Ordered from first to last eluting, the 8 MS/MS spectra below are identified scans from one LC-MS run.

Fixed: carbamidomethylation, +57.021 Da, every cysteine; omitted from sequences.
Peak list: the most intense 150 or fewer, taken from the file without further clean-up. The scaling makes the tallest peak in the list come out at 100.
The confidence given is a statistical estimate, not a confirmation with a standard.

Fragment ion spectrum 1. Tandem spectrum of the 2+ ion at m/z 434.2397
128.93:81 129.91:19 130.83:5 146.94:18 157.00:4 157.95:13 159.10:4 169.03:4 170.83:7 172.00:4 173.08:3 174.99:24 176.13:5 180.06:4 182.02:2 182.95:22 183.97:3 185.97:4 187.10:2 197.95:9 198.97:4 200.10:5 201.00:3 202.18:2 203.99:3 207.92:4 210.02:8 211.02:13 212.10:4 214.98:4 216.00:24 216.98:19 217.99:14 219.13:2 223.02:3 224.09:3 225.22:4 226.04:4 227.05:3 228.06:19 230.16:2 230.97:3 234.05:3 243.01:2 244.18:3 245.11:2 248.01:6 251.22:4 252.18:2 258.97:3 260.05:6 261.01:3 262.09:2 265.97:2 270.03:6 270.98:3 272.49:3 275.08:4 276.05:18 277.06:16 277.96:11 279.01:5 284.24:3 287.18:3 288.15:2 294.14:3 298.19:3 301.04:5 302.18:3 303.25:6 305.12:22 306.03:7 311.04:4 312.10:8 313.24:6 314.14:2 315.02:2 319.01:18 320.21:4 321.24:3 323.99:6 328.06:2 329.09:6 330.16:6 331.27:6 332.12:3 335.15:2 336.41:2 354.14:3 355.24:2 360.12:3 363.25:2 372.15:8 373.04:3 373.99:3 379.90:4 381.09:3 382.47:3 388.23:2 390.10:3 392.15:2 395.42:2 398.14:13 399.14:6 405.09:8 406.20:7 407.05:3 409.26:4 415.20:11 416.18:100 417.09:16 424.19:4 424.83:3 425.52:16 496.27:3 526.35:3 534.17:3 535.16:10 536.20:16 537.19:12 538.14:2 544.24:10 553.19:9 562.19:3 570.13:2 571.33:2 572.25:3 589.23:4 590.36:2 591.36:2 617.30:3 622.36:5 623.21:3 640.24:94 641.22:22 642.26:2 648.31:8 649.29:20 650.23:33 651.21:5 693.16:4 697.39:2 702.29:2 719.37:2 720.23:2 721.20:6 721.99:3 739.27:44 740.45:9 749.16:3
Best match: KVSGSAYR - firm
Calculated monoisotopic mass: 866.4610 Da | Intensity explained: 24% | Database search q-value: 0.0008 | Precursor neutral mass: 866.465 Da
Assignments:
y1-NH3: 157.95
y1: 174.99
b2-H2O: 210.02
b2-NH3: 211.02
b2: 228.06
b4: 372.15
y5-H2O: 535.16
y5-NH3: 536.20
y5: 553.19
y6: 640.24
y6 M+1: 641.22
y7: 739.27
y7 M+1: 740.45

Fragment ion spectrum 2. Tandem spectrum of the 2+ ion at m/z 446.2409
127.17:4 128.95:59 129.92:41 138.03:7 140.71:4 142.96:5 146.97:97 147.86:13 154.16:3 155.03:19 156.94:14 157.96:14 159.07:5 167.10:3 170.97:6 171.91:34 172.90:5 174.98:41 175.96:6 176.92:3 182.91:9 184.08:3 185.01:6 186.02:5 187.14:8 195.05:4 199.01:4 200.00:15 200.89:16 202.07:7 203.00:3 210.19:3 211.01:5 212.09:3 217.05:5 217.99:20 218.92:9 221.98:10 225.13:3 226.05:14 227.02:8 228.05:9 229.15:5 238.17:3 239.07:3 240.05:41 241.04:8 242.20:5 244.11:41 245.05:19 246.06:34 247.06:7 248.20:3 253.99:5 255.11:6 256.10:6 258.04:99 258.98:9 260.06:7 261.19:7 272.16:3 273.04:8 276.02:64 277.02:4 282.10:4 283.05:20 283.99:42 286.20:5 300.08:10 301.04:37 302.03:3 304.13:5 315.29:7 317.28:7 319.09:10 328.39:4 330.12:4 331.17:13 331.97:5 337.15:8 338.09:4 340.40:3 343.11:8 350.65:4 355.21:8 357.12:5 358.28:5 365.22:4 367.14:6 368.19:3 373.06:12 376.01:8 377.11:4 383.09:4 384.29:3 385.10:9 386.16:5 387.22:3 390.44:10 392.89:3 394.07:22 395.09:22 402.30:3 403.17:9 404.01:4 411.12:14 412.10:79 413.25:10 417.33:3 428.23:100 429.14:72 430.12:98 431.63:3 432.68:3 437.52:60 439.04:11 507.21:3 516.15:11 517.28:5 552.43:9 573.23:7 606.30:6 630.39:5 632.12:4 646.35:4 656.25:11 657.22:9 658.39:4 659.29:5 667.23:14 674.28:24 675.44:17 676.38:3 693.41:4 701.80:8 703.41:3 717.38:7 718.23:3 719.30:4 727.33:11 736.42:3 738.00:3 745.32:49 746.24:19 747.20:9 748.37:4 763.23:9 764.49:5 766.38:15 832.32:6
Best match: REVMGTAK - firm
Calculated monoisotopic mass: 890.4644 Da | Intensity explained: 26% | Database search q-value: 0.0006 | Precursor neutral mass: 890.467 Da
Assignments:
a1 or y1-H2O: 128.95
y1: 146.97
y2-H2O: 200.00
y2: 217.99
a2: 258.04
y3: 319.09
a3: 357.12
b3-H2O: 367.14
b3: 385.10
parent-H2O++: 437.52
y5: 507.21
b4: 516.15
b4 M+1: 517.28
b5: 573.23
y6: 606.30
b6-H2O: 656.25
b6: 674.28
b7-H2O: 727.33
b7: 745.32
b7 M+1: 746.24

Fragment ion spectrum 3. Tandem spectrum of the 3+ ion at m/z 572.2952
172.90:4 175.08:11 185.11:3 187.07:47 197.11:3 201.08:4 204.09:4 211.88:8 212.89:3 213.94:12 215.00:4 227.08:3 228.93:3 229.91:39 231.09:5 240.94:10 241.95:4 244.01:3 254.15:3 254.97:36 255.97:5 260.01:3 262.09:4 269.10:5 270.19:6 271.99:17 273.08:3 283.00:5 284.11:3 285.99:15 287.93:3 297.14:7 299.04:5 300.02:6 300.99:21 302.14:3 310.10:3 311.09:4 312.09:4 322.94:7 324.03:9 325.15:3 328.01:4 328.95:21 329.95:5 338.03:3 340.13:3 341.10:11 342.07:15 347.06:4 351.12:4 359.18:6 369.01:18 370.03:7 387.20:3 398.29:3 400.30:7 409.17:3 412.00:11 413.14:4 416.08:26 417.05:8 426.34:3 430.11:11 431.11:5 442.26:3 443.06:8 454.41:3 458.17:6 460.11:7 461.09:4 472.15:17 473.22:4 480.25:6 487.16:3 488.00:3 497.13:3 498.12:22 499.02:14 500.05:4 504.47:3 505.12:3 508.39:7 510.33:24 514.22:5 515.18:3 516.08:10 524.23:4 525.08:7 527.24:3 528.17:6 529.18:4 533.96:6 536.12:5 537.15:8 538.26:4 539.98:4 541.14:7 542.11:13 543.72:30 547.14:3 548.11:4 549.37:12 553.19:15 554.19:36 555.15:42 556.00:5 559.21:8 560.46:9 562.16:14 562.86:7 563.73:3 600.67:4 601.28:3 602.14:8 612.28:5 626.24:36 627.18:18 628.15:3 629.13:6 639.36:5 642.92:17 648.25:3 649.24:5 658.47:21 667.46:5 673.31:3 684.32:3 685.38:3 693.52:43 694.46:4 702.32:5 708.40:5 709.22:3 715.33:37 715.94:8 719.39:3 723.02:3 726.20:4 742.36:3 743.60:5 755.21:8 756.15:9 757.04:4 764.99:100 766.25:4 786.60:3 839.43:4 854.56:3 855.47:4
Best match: SVVNNDPQGYPNRVR - firm
Calculated monoisotopic mass: 1713.8547 Da | Intensity explained: 21% | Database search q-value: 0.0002 | Precursor neutral mass: 1713.864 Da
Assignments:
y1: 175.08
b2: 187.07
b3: 285.99
b4: 400.30
y3: 430.11
b5: 514.22
y9++ or y14+++: 543.72
y11++: 658.47
y12++: 715.33
y13++: 764.99

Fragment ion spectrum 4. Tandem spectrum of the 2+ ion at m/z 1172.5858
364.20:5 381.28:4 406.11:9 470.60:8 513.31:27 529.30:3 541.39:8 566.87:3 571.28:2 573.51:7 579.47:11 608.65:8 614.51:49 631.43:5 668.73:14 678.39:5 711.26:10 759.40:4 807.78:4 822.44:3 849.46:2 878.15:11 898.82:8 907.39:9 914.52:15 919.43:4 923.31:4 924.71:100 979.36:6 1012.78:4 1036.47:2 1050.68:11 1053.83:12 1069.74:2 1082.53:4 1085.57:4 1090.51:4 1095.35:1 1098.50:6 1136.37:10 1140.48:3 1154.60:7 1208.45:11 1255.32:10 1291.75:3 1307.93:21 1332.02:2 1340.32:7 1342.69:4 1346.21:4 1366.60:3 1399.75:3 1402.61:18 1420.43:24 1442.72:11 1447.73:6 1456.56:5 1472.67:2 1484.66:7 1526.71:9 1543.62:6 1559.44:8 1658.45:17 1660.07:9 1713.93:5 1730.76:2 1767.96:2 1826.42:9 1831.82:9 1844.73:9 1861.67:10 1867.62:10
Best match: DAELASVVSNMSSEPNVTPQIR - good
Calculated monoisotopic mass: 2343.1376 Da | Intensity explained: 41% | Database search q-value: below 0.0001 | Precursor neutral mass: 2343.157 Da
Assignments:
y4: 513.31
y5 or y11++: 614.51
y8-NH3: 907.39
y8: 924.71
y9-NH3: 1036.47
y9: 1053.83
y10: 1140.48
b13: 1291.75
b14-H2O: 1402.61
b14: 1420.43
y13: 1472.67
b17-NH3: 1713.93
b17: 1730.76
b18: 1831.82
y17: 1844.73

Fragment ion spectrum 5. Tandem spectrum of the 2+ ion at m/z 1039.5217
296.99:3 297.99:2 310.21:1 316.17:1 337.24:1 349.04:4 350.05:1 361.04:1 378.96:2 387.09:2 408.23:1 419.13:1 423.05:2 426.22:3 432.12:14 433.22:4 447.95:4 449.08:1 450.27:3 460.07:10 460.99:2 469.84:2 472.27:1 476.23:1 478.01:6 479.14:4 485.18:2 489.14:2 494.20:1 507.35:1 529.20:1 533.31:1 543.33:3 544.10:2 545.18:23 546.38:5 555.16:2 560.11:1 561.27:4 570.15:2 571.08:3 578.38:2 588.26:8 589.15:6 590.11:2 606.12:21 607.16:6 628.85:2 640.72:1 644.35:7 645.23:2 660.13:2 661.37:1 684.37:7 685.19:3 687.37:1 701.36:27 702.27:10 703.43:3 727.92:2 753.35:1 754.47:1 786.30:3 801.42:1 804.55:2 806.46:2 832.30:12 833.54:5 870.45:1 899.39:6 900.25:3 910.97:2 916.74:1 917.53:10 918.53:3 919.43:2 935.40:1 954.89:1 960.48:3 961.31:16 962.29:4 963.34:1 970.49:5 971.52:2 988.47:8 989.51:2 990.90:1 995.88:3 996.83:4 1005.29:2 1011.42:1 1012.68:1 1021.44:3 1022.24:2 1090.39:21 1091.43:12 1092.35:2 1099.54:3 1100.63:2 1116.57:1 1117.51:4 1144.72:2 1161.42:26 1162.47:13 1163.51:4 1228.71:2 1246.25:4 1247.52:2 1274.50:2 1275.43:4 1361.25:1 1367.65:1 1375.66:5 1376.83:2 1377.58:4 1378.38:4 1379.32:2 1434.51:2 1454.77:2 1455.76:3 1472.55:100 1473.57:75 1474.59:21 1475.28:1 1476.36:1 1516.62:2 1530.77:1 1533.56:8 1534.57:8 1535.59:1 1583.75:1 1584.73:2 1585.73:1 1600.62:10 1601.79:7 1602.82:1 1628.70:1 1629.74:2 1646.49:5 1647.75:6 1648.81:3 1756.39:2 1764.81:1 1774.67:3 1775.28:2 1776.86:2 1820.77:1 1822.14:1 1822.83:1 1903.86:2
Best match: GLRSREM(ox)AAAGNFGGSVPER - good
Calculated monoisotopic mass: 2077.0123 Da | Intensity explained: 25% | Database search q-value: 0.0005 | Precursor neutral mass: 2077.029 Da
Assignments:
y6: 644.35
y6 M+1: 645.23
y7-NH3: 684.37
y7-NH3 M+1: 685.19
y7: 701.36
y7 M+1: 702.27
b8-H2O: 899.39
b8-H2O M+1: 900.25
b8: 917.53
b8 M+1: 918.53
a9: 960.48
b9-H2O: 970.49
b9: 988.47
b9 M+1: 989.51
y11: 1090.39
y11 M+1: 1091.43
b11-NH3: 1099.54
b11-NH3 M+1: 1100.63
y12: 1161.42
y12 M+1: 1162.47
b13: 1377.58
b13 M+1: 1378.38
y16-NH3: 1647.75
y16-NH3 M+1: 1648.81
b18: 1774.67

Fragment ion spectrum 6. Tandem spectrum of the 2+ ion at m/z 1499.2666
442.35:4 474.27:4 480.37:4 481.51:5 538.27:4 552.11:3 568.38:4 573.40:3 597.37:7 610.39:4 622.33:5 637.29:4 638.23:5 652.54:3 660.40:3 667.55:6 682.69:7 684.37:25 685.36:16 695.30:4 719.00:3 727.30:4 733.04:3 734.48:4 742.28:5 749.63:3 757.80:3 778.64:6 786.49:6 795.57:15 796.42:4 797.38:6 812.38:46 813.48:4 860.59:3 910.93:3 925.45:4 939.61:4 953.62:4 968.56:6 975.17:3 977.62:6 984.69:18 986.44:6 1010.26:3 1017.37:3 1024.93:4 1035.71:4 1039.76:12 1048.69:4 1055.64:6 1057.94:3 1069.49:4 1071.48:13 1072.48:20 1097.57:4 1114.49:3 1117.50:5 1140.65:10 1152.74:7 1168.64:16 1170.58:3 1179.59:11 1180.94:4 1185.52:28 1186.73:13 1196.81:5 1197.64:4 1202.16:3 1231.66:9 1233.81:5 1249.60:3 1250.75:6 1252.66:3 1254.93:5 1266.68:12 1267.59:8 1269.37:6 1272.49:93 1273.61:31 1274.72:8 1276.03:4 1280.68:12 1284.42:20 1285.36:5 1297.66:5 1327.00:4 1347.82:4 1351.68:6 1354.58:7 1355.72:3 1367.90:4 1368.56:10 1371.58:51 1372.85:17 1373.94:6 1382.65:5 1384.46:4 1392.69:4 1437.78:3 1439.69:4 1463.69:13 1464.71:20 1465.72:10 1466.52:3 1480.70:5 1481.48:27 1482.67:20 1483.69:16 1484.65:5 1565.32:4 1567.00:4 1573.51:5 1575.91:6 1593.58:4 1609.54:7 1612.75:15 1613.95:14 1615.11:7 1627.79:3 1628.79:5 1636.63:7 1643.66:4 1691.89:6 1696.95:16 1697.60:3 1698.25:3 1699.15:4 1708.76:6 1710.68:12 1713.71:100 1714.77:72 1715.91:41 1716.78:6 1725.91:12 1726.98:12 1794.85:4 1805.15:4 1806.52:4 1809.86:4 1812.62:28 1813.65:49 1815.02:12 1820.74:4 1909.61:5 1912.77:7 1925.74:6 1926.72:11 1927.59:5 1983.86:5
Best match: AQNSNLNSDQLVTLQVSNSGDQPLWLR - firm
Calculated monoisotopic mass: 2996.4952 Da | Intensity explained: 46% | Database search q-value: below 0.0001 | Precursor neutral mass: 2996.519 Da
Assignments:
y3: 474.27
y5: 684.37
b7: 742.28
y6: 812.38
y6 M+1: 813.48
y8: 984.69
y9: 1071.48
b10: 1072.48
b11-NH3 or y10-NH3: 1168.64
y10 or b11: 1185.52
b12-H2O: 1266.68
y11: 1272.49
y11 M+1: 1273.61
b12: 1284.42
b12 M+1: 1285.36
y12-NH3: 1354.58
y12-NH3 M+1: 1355.72
b13-NH3: 1368.56
y12: 1371.58
y26++: 1463.69
b14-H2O: 1480.70
y14: 1612.75
b16-NH3: 1708.76
y15: 1713.71
y15 M+1: 1714.77
b16: 1725.91
b16 M+1: 1726.98
b17 or y16: 1812.62
b18: 1926.72
b18 M+1: 1927.59

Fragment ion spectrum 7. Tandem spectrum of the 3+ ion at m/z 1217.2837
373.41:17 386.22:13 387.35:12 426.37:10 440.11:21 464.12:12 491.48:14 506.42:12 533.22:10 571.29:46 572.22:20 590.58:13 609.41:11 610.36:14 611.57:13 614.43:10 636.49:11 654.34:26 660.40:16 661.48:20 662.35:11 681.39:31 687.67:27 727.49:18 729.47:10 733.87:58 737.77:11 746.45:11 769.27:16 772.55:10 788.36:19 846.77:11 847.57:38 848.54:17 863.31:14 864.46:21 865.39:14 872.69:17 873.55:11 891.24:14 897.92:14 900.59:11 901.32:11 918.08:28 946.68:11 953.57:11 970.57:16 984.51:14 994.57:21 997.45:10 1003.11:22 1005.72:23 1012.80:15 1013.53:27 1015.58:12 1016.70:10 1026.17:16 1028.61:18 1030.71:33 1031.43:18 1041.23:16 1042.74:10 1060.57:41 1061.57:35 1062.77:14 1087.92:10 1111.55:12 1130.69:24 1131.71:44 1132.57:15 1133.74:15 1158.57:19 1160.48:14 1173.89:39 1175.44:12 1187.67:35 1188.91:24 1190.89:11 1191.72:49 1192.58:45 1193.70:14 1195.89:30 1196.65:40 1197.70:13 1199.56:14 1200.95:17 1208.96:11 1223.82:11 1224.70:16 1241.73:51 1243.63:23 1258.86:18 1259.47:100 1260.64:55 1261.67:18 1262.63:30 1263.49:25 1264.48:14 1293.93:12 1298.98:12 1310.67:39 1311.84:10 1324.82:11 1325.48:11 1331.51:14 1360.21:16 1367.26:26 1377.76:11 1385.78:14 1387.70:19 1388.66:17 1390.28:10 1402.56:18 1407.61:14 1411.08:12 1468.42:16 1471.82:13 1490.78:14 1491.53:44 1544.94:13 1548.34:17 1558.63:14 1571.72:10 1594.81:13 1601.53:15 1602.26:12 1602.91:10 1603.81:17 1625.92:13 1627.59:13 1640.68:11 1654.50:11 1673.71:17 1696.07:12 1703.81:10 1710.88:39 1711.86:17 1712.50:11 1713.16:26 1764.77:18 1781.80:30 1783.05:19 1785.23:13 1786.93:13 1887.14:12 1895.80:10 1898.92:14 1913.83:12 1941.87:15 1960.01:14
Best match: EKWTSTAIITQPDVGQIAGYNNAMNVIYGQAAPK - good
Calculated monoisotopic mass: 3648.8246 Da | Intensity explained: 28% | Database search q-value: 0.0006 | Precursor neutral mass: 3648.829 Da
Assignments:
y4: 386.22
y6: 571.29
y6 M+1: 572.22
y8: 847.57
y8 M+1: 848.54
y9: 946.68
b18++: 970.57
b9-NH3: 1013.53
b9: 1030.71
y10: 1060.57
y10 M+1: 1061.57
b10: 1131.71
b10 M+1: 1132.57
y11: 1191.72
y11 M+1: 1192.58
y23++: 1195.89
b11-H2O: 1241.73
y12: 1262.63
y12 M+1: 1263.49
y25++: 1310.67
y26++: 1367.26
b13: 1471.82
y14: 1490.78
y31++: 1603.81
b32++: 1703.81
y16: 1710.88
y16 M+1: 1711.86
y17: 1781.80

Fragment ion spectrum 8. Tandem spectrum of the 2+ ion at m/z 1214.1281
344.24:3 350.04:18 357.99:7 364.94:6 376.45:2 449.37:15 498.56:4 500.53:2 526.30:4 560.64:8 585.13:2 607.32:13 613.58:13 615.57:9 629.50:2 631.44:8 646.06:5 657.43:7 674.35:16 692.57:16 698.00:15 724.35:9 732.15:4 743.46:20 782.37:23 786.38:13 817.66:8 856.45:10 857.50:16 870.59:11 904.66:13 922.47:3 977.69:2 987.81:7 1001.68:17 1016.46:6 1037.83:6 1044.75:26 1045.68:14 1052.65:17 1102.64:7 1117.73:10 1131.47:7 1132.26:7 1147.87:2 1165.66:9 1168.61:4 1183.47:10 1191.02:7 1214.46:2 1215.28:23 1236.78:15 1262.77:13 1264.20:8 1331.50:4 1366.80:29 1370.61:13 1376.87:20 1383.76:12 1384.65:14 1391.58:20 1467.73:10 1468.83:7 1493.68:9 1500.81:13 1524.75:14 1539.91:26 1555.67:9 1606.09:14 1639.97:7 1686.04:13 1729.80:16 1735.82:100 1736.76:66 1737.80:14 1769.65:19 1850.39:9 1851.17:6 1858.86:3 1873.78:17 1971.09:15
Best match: TISYNLPVYNAFGMIEQEIPK - good
Calculated monoisotopic mass: 2426.2192 Da | Intensity explained: 40% | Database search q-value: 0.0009 | Precursor neutral mass: 2426.242 Da
Assignments:
b6-H2O: 674.35
b6: 692.57
y6: 743.46
y7: 856.45
b8-H2O: 870.59
y8: 987.81
y9: 1044.75
y9 M+1: 1045.68
b10-H2O: 1147.87
b10: 1165.66
b11: 1236.78
y11: 1262.77
b12-NH3: 1366.80
y12: 1376.87
b12: 1383.76
y13: 1539.91
y15: 1735.82
y15 M+1: 1736.76

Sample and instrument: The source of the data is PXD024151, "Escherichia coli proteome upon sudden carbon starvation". The origin of the sample is Escherichia coli. The peptides come from proteins digested with trypsin. Spectra were recorded on LTQ Orbitrap Elite using CID fragmentation. The fragment scans are low resolution (about ±0.5 m/z).